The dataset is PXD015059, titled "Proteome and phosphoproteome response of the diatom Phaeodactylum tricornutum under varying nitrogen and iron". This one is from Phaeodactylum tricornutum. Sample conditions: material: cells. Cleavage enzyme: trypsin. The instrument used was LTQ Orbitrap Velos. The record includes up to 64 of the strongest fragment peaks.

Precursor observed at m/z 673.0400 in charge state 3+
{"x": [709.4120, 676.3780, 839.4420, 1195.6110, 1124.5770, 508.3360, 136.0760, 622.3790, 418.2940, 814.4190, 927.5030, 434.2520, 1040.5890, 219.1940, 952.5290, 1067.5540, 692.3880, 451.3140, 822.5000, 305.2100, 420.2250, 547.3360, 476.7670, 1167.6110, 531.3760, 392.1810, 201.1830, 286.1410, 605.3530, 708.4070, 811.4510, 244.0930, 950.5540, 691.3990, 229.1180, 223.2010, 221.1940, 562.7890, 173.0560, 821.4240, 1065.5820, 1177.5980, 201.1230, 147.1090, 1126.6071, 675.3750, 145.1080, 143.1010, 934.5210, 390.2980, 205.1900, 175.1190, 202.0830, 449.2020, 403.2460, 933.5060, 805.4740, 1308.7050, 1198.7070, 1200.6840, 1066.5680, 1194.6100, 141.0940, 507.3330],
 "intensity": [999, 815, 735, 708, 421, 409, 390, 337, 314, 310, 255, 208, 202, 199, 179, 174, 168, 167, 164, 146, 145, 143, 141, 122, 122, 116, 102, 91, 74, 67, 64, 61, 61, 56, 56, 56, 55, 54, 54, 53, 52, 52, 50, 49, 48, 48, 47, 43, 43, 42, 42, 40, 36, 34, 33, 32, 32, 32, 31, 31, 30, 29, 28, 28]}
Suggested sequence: [+304.2054]-ELEYLDGAISNGK[+304.2054] - 0.99
Monoisotopic mass: 2016.0989 Da
Matched intensity: 74%
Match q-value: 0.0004
Neutral mass: 2016.098 Da
Residues the ladder does not order: none
Interpreted peaks:
451.3140,y1
508.3360,y2
622.3790,y3
709.4120,y4
822.5000,y5
950.5540,y7
1065.5820,y8
434.2520,b1
547.3360,b2
676.3780,b3
839.4420,b4
952.5290,b5
1067.5540,b6
1124.5770,b7
1195.6110,b8
1308.7050,b9
605.3530,y3-NH3
691.3990,y4-H2O
692.3880,y4-NH3
805.4740,y5-NH3
821.4240,b4-H2O
934.5210,b5-H2O
1177.5980,b8-H2O
811.4510,a4
1167.6110,a8
173.0560,int DG
201.1230,int IS
202.0830,int SN
229.1180,int LD
244.0930,int DGA
286.1410,int LDG
392.1810,int YLD
449.2020,int YLDG
136.0760,immonium Y
305.2100,whole tag